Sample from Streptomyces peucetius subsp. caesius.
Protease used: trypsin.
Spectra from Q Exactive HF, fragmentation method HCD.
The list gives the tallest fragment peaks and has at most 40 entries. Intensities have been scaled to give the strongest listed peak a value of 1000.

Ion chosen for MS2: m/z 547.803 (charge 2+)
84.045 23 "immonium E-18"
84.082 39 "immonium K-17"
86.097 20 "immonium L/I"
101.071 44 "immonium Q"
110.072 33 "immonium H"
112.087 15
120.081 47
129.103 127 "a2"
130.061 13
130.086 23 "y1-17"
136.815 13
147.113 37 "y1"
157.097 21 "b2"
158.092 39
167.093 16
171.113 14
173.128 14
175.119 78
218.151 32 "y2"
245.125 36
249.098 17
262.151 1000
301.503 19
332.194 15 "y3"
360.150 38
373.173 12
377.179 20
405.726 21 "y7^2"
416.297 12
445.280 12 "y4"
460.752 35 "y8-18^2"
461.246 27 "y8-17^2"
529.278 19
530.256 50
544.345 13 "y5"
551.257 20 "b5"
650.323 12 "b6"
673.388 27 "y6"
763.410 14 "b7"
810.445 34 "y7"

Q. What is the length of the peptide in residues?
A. Peptide length = 10 residues.

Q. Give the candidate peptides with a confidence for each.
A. GVQHEVLNAK
Estimated confidence: very strong, 99%